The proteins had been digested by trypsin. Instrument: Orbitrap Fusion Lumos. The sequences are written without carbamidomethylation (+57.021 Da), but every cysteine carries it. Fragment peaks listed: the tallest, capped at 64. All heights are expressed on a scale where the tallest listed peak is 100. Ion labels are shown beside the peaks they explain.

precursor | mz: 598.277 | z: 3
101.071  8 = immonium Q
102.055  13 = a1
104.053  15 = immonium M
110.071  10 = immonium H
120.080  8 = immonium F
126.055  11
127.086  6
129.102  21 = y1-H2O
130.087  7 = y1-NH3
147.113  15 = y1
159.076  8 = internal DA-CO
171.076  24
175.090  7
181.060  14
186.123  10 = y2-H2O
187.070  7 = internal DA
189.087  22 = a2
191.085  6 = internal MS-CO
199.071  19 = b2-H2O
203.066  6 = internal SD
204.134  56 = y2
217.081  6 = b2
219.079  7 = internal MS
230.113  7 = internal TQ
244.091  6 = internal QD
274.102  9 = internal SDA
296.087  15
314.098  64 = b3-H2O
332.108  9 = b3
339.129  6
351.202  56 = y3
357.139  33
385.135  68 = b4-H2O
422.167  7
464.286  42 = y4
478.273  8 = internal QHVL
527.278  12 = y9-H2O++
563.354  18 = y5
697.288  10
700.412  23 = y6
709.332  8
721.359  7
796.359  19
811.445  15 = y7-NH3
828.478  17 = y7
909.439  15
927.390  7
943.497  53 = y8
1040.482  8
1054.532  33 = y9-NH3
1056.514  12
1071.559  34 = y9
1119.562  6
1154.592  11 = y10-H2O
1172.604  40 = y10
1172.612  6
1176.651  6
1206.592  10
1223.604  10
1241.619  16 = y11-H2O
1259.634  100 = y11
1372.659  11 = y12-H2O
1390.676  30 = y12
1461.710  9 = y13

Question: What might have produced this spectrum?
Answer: ESDAMSTQDQHVLFGK
Assignment confidence: very high

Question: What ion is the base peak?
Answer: The identity of the m/z 1259.634 peak is y11: the last 11 residues (STQDQHVLFGK), charge 1+.

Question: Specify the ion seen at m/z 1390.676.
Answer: That peak, m/z 1390.676, is y12: the last 12 residues (MSTQDQHVLFGK), charge 1+.